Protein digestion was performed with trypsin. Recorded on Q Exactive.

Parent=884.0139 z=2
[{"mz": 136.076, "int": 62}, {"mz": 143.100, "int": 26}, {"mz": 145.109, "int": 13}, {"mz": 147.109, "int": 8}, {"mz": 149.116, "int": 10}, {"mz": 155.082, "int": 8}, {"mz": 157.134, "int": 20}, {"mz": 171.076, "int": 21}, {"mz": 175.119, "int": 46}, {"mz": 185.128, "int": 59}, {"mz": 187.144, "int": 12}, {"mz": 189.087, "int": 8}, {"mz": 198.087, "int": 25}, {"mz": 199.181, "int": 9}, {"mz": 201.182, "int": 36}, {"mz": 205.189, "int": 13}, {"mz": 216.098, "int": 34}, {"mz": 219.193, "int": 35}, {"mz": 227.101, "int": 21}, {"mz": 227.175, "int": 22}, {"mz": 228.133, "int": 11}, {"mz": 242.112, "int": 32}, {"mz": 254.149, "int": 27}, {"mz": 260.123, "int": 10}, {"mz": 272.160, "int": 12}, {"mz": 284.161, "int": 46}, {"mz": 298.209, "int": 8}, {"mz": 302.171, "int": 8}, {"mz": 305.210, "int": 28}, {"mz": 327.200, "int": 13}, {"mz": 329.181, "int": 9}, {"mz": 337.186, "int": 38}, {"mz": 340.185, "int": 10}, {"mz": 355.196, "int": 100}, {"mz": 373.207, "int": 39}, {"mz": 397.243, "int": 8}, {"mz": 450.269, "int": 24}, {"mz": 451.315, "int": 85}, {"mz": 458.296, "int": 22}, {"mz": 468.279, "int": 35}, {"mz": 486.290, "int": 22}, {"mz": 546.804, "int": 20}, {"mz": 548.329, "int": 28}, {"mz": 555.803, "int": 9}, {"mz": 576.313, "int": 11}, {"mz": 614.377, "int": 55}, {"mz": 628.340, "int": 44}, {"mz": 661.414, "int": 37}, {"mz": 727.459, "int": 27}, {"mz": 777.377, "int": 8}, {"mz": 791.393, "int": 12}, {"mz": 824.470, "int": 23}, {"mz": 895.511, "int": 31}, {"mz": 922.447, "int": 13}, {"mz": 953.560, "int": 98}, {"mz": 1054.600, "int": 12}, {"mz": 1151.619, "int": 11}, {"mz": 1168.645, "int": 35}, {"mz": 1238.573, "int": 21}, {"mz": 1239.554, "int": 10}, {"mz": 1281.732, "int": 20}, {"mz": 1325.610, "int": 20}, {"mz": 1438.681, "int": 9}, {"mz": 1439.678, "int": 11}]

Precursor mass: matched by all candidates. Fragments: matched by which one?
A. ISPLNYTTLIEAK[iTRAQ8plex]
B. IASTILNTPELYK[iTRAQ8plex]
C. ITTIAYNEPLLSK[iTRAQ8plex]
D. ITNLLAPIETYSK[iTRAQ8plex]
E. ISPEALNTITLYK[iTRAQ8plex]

(B)
For the b and y ions, the match counts are 1 for A, 11 for B, 1 for C, 2 for D and 3 for E.

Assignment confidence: almost certain
Peak annotations:
136.076  Imm-Y
157.134  a2
171.076  int ST-18
185.128  b2
189.087  int ST
198.087  int NT-18
199.181  int IL-28
216.098  int NT
227.101  int PE
227.175  int IL
228.133  int LN
242.112  int AST-18
254.149  b3-18
260.123  int AST
272.160  b3
284.161  int STI-18
302.171  int STI
305.210  cleaved tag
329.181  int LNT
340.185  int PEL
355.196  b4-18
373.207  b4
451.315  y1
458.296  a5
468.279  b5-18
486.290  b5
576.313  y7-17^2+
614.377  y2
727.459  y3
953.560  y5
1054.600  y6
1151.619  y7-17
1168.645  y7
1281.732  y8